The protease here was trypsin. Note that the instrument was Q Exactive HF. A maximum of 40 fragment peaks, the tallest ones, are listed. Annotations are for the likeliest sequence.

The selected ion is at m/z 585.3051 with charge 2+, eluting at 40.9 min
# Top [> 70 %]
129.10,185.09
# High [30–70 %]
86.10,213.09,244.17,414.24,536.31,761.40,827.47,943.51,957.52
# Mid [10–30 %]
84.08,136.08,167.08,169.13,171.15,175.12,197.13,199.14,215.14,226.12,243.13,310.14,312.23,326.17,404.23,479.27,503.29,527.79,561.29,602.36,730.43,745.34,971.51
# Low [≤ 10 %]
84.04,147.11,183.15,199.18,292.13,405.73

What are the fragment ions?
{"147.11": "y1 +K", "244.17": "y2 +P", "561.29": "y5 +STE", "761.40": "y7 +SL", "957.52": "y9 +PV", "479.27": "y9^2+", "527.79": "y10^2+ +P", "213.09": "b2 +DP", "310.14": "b3 +P", "129.10": "y1-H2O", "292.13": "b3-H2O", "185.09": "a2", "84.04": "E-H2O immonium", "84.08": "K-NH3 immonium", "86.10": "L/I immonium"}

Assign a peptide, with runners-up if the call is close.
DPPVSLSTEPK
Certainty: almost certain
Likely also present: ELTPQVVSAAR, 2+, precursor 585.83. Ions: y1 175.12, b2 243.13, y4 404.23, y5 503.29, y6 602.36, y8 827.47